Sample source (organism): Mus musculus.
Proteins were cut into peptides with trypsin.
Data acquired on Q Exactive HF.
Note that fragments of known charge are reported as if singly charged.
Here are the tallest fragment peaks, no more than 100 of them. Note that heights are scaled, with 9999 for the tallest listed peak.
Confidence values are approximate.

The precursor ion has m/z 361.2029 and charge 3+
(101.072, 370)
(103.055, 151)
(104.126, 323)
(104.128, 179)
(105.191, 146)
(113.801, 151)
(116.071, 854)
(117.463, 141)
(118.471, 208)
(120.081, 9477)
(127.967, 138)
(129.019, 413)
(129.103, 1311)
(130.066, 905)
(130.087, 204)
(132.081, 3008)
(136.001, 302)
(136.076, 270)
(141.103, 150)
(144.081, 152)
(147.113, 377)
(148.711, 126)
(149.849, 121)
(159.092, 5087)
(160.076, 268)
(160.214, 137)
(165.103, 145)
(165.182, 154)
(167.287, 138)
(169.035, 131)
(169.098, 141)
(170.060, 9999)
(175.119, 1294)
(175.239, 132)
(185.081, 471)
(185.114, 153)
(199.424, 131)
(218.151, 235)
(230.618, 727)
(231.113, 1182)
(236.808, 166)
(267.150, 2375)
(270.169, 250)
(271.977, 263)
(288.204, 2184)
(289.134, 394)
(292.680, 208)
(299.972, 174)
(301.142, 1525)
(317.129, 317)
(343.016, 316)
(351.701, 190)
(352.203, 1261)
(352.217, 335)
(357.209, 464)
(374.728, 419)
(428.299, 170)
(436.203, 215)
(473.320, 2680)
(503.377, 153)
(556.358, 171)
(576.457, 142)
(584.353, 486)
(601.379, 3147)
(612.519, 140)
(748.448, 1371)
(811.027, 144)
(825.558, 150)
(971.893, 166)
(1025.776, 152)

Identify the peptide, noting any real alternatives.
WFFQK(+57.02)LR
Assignment confidence: fairly confident, 90%

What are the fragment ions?
| m/z | ion |
|---|---|
| 120.08 | Imm-F |
| 159.09 | Imm-W |
| 601.38 | y4+ |
| 473.32 | y3+ |
| 288.20 | y2+ |
| 748.45 | y5+ |
| 175.12 | y1+ |
| 584.35 | y4-NH3+ |
| 374.73 | y5++ |
| 101.07 | Imm-Q |
| 292.68 | y4-NH3++ |

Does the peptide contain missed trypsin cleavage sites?
No, none.

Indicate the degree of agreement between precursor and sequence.
Calculated m/z: 361.2029; error: 0.0 ppm.